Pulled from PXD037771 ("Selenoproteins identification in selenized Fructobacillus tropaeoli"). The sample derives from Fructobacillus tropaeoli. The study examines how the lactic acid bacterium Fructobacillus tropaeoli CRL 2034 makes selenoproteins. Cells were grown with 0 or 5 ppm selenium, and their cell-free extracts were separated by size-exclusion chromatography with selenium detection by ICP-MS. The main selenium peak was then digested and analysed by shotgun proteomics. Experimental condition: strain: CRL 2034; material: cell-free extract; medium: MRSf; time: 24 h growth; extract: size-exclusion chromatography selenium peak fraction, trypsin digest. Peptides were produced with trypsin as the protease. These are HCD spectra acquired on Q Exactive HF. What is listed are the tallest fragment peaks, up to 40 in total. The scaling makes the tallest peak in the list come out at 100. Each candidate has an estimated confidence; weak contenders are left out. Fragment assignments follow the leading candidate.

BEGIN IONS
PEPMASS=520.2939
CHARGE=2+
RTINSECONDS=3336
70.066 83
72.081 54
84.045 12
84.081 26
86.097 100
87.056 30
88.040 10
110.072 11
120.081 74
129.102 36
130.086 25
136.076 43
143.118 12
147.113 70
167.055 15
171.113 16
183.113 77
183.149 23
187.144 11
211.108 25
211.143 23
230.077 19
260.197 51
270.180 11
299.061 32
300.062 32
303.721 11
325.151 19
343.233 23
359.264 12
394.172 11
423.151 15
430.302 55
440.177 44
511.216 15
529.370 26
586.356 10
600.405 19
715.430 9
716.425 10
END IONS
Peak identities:
86.097: imm. L/I
183.113: a2
147.113: y1
430.302: y4
72.081: imm. V
260.197: y2
440.177: b4
129.102: y1-H2O
87.056: imm. N
529.370: y5
84.081: imm. K-NH3
211.108: b2
130.086: y1-NH3
325.151: b3
600.405: y6
230.077: int ND
171.113: int AV
423.151: b4-NH3
511.216: b5
143.118: int AV-CO
84.045: a1
359.264: y3
270.180: int VAV
88.040: imm. D
715.430: y7
First choice: (pyro)-QVNDAVAVIK (99%)
PTMs: cyclisation to pyroglutamate on the N-terminus; Error: +2.2 ppm; Explained intensity: 66%; Protein match: Extracellular matrix binding protein (FTRO_0010710, A0A3F3H5N4); Species: Fructobacillus tropaeoli; Measured neutral mass: 1038.573 Da; Order not shown by the fragments: Q1-V2